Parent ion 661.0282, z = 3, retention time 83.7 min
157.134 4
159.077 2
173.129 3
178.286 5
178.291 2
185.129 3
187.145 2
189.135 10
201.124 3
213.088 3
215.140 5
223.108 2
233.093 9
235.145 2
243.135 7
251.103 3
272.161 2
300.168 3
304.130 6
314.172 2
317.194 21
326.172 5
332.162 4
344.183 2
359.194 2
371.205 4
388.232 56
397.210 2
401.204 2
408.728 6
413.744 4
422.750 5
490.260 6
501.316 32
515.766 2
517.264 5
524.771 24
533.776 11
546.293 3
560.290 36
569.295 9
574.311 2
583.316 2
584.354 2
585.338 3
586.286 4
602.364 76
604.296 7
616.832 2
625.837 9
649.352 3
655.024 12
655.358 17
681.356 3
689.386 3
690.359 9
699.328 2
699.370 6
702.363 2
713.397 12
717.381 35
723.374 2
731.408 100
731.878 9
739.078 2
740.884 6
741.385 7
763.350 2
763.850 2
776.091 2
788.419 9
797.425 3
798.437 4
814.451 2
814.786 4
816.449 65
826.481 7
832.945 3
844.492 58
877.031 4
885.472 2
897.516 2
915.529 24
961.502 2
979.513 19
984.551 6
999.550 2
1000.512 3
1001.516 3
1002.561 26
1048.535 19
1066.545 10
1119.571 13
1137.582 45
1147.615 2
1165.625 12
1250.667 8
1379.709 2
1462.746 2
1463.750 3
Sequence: MIHPGSSLDKAINNTRVK 40%
Annotated peaks:
1137.582: b11+
560.290: b11-H2O++
524.771: b10-H2O++
1048.535: b10-H2O+
655.358: parent-NH3+++
1119.571: b11-H2O+
655.024: parent-H2O+++
533.776: b10++
1066.545: b10+
569.295: b11++
625.837: b12++
1250.667: b12+
157.134: internal-AI-CO
201.124: internal-SL
173.129: internal-SL-CO
185.129: internal-AI
616.832: b12-H2O++

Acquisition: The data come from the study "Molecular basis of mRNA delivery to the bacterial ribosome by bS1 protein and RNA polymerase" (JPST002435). Organism of origin: Escherichia coli. Experimental condition: fraction: peptide SEC fraction 8. Digestion: trypsin. The peptide ions were fragmented by HCD; the mass spectrometer was Orbitrap Fusion Lumos.